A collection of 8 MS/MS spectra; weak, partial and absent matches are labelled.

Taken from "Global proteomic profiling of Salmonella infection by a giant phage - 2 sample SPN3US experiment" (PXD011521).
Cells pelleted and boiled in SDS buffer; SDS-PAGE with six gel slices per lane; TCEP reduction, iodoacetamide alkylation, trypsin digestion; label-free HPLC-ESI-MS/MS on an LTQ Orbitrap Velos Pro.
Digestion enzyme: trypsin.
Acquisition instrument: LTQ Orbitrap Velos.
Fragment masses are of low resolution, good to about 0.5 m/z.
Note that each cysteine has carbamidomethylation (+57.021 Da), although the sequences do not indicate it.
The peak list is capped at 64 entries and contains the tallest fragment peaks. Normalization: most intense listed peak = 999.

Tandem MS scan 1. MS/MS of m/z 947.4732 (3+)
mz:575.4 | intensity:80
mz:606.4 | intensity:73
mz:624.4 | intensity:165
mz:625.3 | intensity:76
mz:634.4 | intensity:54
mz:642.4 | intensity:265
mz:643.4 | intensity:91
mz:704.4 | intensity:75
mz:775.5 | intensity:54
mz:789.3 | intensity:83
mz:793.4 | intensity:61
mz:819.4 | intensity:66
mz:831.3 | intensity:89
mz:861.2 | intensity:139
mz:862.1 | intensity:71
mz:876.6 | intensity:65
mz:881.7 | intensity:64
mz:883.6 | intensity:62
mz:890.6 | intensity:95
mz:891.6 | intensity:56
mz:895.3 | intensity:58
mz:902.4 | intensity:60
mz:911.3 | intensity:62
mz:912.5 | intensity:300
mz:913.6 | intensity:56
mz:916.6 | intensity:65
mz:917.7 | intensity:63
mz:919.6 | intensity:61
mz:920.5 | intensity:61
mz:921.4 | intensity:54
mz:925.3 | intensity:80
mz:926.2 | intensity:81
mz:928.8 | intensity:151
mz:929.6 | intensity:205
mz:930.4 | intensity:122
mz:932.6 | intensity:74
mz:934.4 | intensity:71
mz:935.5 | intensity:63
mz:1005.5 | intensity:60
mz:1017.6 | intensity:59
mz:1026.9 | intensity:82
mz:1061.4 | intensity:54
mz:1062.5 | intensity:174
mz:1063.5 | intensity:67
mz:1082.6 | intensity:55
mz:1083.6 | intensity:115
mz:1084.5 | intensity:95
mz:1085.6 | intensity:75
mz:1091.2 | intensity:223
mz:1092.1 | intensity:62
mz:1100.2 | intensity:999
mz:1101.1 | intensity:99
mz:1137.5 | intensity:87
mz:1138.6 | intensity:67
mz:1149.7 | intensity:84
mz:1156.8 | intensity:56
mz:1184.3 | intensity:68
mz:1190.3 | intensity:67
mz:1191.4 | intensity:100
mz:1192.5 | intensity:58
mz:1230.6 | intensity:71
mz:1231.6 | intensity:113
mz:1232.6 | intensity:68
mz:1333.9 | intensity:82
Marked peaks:
575.4  y5
704.4  y6 +E
775.5  y7 +A
890.6  y8 +D
1005.5  y9 +D
1062.5  y10 +G
1191.4  y11 +E
1100.2  y20(2+)
1149.7  y21(2+) +V
642.4  b6
1184.3  b22(2+)
1333.9  b25(2+) +N(+0.98)AL
1091.2  y20-H2O(2+)
624.4  b6-H2O
1083.6  a10
643.4  b6 13C
891.6  y8 13C
1063.5  y10 13C
1192.5  y11 13C
What it could be:
1. TTINLVPENEVLNVLEGDDAETN(+0.98)ALR	85%
2. something else	15%
Monoisotopic mass: 2839.4087 Da
Precursor mass error: -3.8 ppm
Share of listed intensity explained: 44%
Cleavages seen: 11 of 25
Neutral mass: 2839.398 Da

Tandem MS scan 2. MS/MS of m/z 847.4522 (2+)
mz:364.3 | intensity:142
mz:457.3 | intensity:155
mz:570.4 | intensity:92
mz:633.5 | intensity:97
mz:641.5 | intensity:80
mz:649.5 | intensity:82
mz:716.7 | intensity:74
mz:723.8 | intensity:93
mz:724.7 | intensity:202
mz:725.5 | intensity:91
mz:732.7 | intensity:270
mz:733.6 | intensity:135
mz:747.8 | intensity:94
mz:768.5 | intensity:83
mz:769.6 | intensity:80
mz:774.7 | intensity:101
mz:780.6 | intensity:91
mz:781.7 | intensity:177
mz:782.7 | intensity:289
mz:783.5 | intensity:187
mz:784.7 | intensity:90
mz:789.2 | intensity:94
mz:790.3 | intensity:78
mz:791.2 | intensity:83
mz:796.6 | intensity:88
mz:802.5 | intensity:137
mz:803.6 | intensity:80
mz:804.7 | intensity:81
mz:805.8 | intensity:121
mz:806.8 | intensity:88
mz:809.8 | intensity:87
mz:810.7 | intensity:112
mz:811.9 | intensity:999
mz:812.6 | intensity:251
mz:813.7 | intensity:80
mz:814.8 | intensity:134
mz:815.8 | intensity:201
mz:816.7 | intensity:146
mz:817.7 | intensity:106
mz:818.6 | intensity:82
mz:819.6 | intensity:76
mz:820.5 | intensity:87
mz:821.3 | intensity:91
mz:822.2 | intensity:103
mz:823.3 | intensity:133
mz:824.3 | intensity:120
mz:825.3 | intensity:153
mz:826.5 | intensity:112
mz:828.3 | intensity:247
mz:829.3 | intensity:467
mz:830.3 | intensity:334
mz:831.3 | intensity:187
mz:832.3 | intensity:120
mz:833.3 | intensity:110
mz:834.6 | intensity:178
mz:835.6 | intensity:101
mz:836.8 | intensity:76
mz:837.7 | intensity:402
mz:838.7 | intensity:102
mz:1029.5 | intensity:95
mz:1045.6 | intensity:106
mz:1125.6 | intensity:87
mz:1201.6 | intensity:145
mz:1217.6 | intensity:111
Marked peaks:
457.3  y4
570.4  y5 +I
641.5  y6 +A
1045.6  y9 +M(+15.99)EQ
1201.6  y11 +GV
791.2  y14(2+) +H(+15.99)IL
649.5  b6
796.6  b7 +M(+15.99)
What it could be:
1. LH(+15.99)ILGVM(+15.99)EQAINAPR	30%
2. something else	70%
Neutral mass: 1692.890 Da

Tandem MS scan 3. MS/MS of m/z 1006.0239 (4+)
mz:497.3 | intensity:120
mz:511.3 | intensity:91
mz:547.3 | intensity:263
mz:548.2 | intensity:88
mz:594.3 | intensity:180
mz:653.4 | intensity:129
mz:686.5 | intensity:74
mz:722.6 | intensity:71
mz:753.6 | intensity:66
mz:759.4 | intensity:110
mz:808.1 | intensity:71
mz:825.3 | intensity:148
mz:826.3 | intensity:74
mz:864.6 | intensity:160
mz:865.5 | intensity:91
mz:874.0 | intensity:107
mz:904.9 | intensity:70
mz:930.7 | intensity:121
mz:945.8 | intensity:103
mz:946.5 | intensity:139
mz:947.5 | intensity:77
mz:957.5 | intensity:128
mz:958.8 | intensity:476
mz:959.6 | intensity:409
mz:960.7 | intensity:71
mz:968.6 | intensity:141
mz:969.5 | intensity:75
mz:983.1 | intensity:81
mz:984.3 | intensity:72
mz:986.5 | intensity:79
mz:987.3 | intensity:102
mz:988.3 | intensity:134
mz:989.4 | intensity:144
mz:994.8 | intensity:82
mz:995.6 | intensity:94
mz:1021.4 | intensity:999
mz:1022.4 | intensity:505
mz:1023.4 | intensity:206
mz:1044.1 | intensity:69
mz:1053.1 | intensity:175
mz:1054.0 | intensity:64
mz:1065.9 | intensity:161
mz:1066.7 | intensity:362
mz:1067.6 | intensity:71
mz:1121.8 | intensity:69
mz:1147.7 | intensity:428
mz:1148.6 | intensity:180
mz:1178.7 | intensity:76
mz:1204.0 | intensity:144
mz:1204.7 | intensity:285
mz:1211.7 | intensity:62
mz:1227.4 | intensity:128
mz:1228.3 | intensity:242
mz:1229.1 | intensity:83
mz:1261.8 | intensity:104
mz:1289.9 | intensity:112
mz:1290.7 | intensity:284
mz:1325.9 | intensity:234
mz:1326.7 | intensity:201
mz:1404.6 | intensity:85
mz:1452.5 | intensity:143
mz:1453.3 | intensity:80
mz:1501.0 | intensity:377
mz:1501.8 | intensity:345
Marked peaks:
547.3  y5
759.4  y7 +PD
653.4  y12(2+)
753.6  y14(2+) +AQ(+0.98)
874.0  y16(2+) +QL
958.8  y18(2+) +GI
1065.9  y20(2+) +LT
1147.7  y21(2+) +Y
1261.8  y23(2+) +DL
1325.9  y25(2+) +AG
1452.5  y28(2+) +PGV
968.6  y28(3+)
1501.0  y29(2+) +P
1227.4  y35(3+)
825.3  b7
1021.4  b9 +PV
511.3  b9(2+)
686.5  b13(2+)
808.1  b16(2+) +AGD
864.6  b17(2+) +L
1053.1  b20(2+) +YLT
1044.1  b20-H2O(2+)
1204.0  y22(2+) or y34(3+)
548.2  y5 13C
826.3  b7 13C
1022.4  b9 13C
What it could be:
1. ILDAHM(+15.99)QPVPPGVAGDLYLTGIQLAQ(+0.98)GYLGRPDLTASR	50%
2. ILDAH(+15.99)MQPVPPGVAGDLYLTGIQLAQ(+0.98)GYLGRPDLTASR	20%
3. ILDAHM(+15.99)QPVPPGVAGDLYLTGIQ(+0.98)LAQGYLGRPDLTASR	15%
4. something else	15%
These differ only in where the modification sits.
Neutral mass: 4020.066 Da

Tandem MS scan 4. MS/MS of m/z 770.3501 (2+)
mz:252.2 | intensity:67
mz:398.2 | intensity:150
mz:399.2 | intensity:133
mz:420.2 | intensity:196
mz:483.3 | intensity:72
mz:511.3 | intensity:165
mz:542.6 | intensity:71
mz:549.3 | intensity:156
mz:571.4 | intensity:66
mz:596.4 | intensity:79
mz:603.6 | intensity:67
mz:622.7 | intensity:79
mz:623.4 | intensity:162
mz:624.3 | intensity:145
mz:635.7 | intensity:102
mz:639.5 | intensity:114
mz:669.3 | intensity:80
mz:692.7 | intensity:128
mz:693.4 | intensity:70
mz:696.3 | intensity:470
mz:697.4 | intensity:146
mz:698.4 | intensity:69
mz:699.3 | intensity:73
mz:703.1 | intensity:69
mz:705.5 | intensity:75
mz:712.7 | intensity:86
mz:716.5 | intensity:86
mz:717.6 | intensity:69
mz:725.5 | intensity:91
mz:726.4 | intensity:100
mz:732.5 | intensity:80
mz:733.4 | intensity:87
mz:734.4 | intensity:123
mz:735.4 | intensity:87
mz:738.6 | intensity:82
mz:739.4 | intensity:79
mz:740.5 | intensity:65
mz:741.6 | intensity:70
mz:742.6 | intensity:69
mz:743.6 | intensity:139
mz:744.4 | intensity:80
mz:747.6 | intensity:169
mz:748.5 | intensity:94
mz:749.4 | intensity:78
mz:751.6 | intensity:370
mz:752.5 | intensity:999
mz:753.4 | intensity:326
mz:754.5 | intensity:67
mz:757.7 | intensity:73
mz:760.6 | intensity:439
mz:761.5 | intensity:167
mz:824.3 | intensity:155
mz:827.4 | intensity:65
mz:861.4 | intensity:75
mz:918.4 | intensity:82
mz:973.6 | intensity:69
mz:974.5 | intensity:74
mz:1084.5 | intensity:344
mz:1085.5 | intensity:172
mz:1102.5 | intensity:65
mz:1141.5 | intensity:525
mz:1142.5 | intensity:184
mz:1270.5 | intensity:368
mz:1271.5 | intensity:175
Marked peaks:
420.2  y4
549.3  y5 +E
696.3  y6 +F
824.3  y7 +Q
1084.5  y9 +PY
1141.5  y10 +G
571.4  y10(2+)
1270.5  y11 +E
399.2  b3 +(+42.01)-INE
252.2  b2-H2O
699.3  b6-NH3
827.4  b7-NH3
973.6  b8-H2O
974.5  b8-NH3
1102.5  b9-H2O
697.4  y6 13C
1085.5  y9 13C
1142.5  y10 13C
1271.5  y11 13C
What it could be:
1. (+42.01)-INEGPYQFESEGK	75%
2. something else	25%
Neutral mass: 1538.686 Da

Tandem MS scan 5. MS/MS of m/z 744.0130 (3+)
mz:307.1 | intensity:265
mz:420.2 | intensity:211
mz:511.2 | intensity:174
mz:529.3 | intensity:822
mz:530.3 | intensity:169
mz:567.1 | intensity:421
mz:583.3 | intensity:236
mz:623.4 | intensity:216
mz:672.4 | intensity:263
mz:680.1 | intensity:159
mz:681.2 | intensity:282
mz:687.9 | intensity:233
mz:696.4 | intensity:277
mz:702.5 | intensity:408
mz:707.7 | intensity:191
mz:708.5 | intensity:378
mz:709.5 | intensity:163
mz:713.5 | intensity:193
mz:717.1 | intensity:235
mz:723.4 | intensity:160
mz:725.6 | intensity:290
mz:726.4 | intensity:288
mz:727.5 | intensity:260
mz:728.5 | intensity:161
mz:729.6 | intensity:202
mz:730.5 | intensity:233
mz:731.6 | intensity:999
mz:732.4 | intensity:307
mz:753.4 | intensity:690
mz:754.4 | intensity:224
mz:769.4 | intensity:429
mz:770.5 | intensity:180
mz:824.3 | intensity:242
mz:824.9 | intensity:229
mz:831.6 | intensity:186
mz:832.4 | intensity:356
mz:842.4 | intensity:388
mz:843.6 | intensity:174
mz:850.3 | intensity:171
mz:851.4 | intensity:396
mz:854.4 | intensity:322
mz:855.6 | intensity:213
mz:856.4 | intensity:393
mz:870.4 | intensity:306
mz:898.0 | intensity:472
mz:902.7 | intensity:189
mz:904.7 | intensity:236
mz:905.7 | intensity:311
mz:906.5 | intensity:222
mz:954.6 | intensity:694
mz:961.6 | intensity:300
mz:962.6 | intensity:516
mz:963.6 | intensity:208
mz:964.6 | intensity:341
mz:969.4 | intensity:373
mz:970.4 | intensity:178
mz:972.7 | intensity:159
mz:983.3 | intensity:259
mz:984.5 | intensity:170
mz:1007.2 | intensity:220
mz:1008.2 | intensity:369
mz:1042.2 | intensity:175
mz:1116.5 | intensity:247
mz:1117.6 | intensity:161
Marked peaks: none made
What it could be: no peptide assigned
Neutral mass: 2229.017 Da

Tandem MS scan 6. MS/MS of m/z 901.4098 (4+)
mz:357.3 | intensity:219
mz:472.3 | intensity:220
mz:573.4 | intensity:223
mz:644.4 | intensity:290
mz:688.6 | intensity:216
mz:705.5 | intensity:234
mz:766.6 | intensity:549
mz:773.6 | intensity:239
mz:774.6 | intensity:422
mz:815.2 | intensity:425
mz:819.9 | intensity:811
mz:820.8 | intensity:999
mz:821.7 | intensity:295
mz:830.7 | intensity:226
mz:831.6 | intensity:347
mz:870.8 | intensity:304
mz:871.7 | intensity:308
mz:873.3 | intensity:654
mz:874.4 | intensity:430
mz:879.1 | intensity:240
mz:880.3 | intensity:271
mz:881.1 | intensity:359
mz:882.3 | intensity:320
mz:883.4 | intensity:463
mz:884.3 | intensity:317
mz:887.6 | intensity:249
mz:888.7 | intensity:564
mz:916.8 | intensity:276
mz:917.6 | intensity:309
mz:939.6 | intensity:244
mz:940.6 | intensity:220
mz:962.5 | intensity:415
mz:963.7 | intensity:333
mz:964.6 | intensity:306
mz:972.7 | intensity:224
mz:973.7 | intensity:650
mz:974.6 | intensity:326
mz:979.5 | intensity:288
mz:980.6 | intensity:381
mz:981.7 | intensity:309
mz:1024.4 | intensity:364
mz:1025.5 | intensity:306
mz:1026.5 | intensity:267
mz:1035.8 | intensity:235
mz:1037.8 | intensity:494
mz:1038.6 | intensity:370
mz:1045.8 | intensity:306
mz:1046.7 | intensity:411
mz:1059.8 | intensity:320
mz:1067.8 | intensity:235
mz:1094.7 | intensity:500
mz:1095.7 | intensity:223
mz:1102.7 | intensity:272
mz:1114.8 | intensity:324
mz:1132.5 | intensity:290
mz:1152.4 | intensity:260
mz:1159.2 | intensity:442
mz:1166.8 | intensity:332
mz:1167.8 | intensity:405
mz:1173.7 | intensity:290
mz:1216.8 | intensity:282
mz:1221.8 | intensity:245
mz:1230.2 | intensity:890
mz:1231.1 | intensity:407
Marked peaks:
888.7  y15(2+)
916.8  y16(2+) +G
1102.7  y19(2+) +IEE
1216.8  y21(2+) +VE
644.4  b6
1024.4  b9 +YGC
972.7  y17-H2O(2+)
What it could be:
1. VTNLTDYGCFVEIEEGVEGLVHVSEMDW(+31.99)TNK	20%
2. VTNLTDYGCFVEIEEGVEGLVHVSEM(+31.99)DWTNK	15%
3. something else	65%
These differ only in where the modification sits.
Neutral mass: 3601.610 Da

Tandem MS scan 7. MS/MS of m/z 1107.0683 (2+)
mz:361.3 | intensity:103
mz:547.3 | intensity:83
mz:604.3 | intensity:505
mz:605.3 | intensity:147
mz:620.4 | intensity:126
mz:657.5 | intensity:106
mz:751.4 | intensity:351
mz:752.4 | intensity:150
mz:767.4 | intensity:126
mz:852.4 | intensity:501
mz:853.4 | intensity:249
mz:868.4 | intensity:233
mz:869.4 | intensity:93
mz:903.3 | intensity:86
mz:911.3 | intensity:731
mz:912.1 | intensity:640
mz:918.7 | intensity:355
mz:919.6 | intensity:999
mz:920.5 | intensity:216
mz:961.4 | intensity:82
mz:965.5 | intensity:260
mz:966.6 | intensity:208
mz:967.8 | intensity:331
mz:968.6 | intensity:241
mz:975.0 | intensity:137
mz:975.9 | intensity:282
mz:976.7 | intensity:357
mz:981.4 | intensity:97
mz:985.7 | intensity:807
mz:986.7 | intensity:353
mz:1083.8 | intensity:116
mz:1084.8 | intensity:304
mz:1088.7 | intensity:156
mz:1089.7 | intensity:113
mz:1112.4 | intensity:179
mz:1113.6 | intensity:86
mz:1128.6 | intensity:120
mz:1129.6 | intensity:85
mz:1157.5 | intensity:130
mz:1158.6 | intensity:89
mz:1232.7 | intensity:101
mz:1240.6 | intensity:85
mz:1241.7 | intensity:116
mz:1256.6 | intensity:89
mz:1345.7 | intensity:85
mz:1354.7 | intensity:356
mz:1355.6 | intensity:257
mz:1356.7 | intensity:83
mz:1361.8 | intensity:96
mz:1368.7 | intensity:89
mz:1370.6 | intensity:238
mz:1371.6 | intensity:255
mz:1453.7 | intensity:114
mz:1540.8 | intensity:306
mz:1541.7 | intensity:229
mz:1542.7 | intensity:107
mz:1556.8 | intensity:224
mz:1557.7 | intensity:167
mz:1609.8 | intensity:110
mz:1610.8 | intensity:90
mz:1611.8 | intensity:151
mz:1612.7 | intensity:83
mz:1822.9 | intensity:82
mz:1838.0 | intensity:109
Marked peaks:
361.3  y2 +WR
547.3  y4 +GE
604.3  y5 +G
751.4  y6 +F
852.4  y7 +T
965.5  y8 +L
1112.4  y9 +F
1240.6  y10 +Q
1354.7  y11 +N
1453.7  y12 +V
1540.8  y13 +S
1611.8  y14 +A
1838.0  y16 +P(+15.99)L
919.6  y16(2+)
1361.8  b12
1609.8  b14 +TF
605.3  y5 13C
752.4  y6 13C
853.4  y7 13C
1113.6  y9 13C
1355.6  y11 13C
1541.7  y13 13C
1610.8  b14 13C
1612.7  y14 13C
What it could be:
1. YVLP(+15.99)LASVNQFLTFGGEWR	70%
2. something else	30%
Neutral mass: 2212.122 Da

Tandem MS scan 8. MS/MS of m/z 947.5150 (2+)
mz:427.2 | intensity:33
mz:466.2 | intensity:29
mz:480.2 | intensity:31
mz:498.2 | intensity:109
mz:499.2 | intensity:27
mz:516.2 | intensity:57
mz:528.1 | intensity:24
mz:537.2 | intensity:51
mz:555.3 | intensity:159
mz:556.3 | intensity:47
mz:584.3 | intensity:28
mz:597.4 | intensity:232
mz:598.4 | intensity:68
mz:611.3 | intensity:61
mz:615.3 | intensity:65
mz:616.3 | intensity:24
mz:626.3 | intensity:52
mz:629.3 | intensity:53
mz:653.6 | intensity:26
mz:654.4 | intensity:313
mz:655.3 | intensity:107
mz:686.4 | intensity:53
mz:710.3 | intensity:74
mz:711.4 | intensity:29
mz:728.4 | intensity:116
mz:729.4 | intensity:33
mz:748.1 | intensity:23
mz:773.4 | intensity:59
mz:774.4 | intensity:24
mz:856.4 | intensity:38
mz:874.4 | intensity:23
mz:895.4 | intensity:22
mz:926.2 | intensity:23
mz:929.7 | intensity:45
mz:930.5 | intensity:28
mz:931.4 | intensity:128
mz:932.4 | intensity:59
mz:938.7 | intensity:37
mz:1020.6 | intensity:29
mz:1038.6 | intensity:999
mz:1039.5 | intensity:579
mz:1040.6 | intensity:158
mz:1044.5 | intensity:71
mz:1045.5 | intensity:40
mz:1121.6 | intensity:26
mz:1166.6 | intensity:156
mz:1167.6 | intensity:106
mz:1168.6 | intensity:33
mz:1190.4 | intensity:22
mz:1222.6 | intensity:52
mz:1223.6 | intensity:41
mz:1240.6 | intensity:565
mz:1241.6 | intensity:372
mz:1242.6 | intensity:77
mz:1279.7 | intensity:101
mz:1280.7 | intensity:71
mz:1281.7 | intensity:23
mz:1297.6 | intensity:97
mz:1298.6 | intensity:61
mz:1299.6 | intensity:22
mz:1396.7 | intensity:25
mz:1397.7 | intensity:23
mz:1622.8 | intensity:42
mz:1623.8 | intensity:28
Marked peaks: none made
What it could be: unidentified
Neutral mass: 1893.015 Da